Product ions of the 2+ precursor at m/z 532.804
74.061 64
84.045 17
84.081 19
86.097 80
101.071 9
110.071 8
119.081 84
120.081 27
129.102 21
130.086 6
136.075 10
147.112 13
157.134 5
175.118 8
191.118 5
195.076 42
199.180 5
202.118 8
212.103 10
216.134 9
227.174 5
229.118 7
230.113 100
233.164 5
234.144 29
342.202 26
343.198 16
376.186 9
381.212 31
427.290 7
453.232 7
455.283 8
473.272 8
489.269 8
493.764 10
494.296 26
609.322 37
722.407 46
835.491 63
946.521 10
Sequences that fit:
1. TQLIDLFSK: 99%
Mods: none; Molecular formula: C49H81N11O15; Intensity explained: 79%; Cleavages seen: 7 of 8; Protein: Bifunctional ligase/repressor BirA (birA, A0ABN3Z9T0); Position in protein: 7-15; Neutral mass: 1063.593 Da
Fragment annotation:
74.061 64 "a1"
84.045 17 "Imm-Q-NH3"
84.081 19 "Imm-K-NH3"
86.097 80 "Imm-L/I"
101.071 9 "Imm-Q"
110.071 8 "n/a"
119.081 84 "n/a"
120.081 27 "Imm-F"
129.102 21 "y1-H2O"
130.086 6 "y1-NH3"
136.075 10 "n/a"
147.112 13 "y1"
157.134 5 "n/a"
175.118 8 "n/a"
191.118 5 "n/a"
195.076 42 "n/a"
199.180 5 "LI-CO internal"
202.118 8 "a2"
212.103 10 "b2-H2O"
216.134 9 "y2-H2O"
227.174 5 "LI internal"
229.118 7 "ID internal"
230.113 100 "b2"
233.164 5 "n/a"
234.144 29 "y2"
342.202 26 "LID internal"
343.198 16 "b3"
376.186 9 "DLF internal"
381.212 31 "y3"
427.290 7 "n/a"
453.232 7 "n/a"
455.283 8 "LIDL internal"
473.272 8 "y8-H2O^2+"
489.269 8 "IDLF internal"
493.764 10 "n/a"
494.296 26 "y4"
609.322 37 "y5"
722.407 46 "y6"
835.491 63 "y7"
946.521 10 "y8-NH3"

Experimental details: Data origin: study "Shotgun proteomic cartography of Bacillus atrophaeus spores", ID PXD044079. Sample source (organism): Bacillus atrophaeus ATCC 9372. The sample: strain: ATCC 9372; material: spores; extract: SDS-PAGE single band, trypsin digest. The proteins had been digested by trypsin. The mass spectrometer used for acquisition was Q Exactive HF.